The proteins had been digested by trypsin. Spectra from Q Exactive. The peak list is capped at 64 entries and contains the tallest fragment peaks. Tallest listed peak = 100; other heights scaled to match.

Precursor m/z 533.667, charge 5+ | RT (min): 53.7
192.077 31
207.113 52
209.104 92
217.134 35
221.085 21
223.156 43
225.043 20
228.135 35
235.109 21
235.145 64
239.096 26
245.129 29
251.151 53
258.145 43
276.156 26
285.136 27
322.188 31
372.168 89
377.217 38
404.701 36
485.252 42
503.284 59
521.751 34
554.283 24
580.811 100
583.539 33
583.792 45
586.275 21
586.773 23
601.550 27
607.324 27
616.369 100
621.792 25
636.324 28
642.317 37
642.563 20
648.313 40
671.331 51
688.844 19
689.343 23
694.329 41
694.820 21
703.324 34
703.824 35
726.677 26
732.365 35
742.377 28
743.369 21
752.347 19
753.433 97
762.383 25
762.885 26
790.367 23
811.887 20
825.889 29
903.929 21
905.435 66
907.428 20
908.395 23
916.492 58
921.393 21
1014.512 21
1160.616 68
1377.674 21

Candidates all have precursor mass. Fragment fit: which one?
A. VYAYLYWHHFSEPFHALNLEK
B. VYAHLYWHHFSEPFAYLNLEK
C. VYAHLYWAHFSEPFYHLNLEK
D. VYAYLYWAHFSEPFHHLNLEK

C
b and y ion matches: 3 for A, 4 for B, 11 for C and 5 for D.

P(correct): 99%
Peak labels:
580.811	y9^2+
616.369	y5
753.433	y6
372.168	int YAH
1160.616	y9
235.145	a2
503.284	y4
916.492	y7
258.145	y2-H2O
485.252	int YAHL
377.217	y6^2+
322.188	int AHL
245.129	b2-H2O
636.324	y10-H2O^2+
276.156	y2
762.885	y12^2+ isotope
762.383	y12^2+
554.283	y13^3+
689.343	y11^2+ isotope
688.844	y11^2+